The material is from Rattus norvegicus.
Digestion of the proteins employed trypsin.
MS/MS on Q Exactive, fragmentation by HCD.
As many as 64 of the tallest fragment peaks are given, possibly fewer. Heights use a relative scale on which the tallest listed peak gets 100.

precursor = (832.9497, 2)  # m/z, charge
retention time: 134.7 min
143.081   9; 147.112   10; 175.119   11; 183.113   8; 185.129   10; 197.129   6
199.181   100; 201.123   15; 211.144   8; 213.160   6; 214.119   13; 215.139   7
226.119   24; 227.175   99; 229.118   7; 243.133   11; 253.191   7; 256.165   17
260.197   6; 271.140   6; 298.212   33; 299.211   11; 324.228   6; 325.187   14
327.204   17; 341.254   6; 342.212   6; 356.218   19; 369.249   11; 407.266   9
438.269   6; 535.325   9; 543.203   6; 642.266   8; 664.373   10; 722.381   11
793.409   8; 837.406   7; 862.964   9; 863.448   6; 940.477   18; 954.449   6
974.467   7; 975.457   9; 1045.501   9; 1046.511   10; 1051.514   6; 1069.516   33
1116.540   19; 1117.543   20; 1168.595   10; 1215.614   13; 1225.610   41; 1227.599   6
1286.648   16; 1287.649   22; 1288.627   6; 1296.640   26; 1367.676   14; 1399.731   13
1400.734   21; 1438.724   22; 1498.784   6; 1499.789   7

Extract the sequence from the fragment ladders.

The precursor ion (m/z 832.9497, charge 2+) has a neutral mass of 1663.885 Da.

The y-ion series, read from the C-terminus, with a start of 19.018 (water plus a proton):
y1 147.112: +128.094 = K
y2 260.197: +113.085 = L/I
y3 407.266: +147.069 = F
y4 535.325: +128.059 = Q
y5 664.373: +129.048 = E
y6 793.409: +129.036 = E
y7 940.477: +147.068 = F
y8 1069.516: +129.039 = E
y9 1168.595: +99.079 = V
y10 1225.610: +57.015 = G
y11 1296.640: +71.030 = A
y12 1367.676: +71.036 = A
y13 1438.724: +71.048 = A
Interval from the last y ion to the full peptide (MH+): 226.17 = possibly L/I + L/I

b series read N-terminus first; origin at a proton (1.007):
b2 227.175: +226.168 = possibly L/I + L/I
b3 298.212: +71.037 = A
b4 369.249: +71.037 = A

So far the sequence reads [226.168]AAAGVEFEEQFLK, with masses in place of the unread parts. L stands for leucine or isoleucine, which have the same mass.

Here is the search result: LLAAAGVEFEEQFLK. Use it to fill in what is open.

The gap of 226.168 is LL, calculated 226.168.
The whole peptide comes to 1663.882 Da, against 1663.885 measured.

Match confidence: firm, 99%
Interpreted peaks: 143.081 is internal AA, 147.112 is y1, 185.129 is internal LA, 199.181 is a2, 201.123 is internal VE-CO, 214.119 is internal AAA, 227.175 is b2, 229.118 is internal VE, 256.165 is internal LAA, 260.197 is y2, 271.140 is internal AAAG, 298.212 is b3, 327.204 is internal LAAA, 341.254 is a4, 369.249 is b4, 407.266 is y3, 535.325 is y4, 664.373 is y5, 793.409 is y6, 940.477 is y7, 1051.514 is y8-H2O, 1069.516 is y8, 1168.595 is y9, 1225.610 is y10, 1296.640 is y11, 1367.676 is y12, 1438.724 is y13